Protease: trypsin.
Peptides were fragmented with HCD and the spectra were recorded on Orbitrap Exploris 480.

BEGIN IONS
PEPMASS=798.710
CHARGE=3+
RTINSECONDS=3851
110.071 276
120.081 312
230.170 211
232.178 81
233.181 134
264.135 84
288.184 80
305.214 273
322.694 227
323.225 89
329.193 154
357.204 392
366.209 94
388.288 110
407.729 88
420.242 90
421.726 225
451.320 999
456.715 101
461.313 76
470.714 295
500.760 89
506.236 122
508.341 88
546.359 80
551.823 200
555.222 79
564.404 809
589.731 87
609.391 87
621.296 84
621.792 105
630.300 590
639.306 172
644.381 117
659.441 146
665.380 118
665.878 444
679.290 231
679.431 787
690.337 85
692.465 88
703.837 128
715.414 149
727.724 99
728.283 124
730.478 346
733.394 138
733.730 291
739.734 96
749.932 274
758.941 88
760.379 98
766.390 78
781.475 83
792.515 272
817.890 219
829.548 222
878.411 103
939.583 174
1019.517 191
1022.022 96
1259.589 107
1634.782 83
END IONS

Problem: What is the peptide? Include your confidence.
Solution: (tmtpro)-RNS(ph)S(ph)EASSGDFLDLK(tmtpro)
Estimated probability: 98%
Close rivals: -

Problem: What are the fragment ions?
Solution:
451.320: y1
564.404: y2
679.431: y3
792.515: y4
939.583: y5
461.313: b1
288.184: b2^2+
555.222: b6^2+
728.283: b10^2+
817.890: y12-18^2+
644.381: b3-98
322.694: b3-98^2+
470.714: b5-98^2+
506.236: b6-98^2+
589.731: b7-18^2+
679.290: b10-98^2+
120.081: imm F
305.214: tag ion

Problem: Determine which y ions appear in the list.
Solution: y1, y2, y3, y4 and y5.